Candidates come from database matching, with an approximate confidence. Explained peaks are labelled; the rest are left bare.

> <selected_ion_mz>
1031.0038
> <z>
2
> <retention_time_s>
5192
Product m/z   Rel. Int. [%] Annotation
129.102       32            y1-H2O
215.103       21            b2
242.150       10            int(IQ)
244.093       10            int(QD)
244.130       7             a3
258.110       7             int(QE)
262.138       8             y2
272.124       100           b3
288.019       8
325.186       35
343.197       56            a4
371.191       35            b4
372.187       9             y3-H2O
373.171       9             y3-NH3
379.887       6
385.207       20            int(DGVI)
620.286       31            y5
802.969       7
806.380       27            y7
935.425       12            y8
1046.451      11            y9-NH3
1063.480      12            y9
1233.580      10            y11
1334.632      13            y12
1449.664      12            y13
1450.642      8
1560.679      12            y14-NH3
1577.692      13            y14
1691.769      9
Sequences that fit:
  VDGVIQDTGIQESVTEQDK	99%
Modified residues: none | Formula: C85H141N23O36 | Theoretical neutral mass: 2059.9910 Da | Explained intensity: 87% | Backbone bonds with an ion: 12 of 18 | Neutral mass: 2059.993 Da | Residues whose order the peaks leave open: V1-D2, G9-I10, S13-V14, T15-Q17, D18-K19

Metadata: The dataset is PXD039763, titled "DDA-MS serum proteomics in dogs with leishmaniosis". The sample comes from Canis lupus familiaris. Conditions of this sample: material: serum; extract: SCX elution 100 mM NH4HCO3. Proteolysis: trypsin. Source instrument: Q Exactive.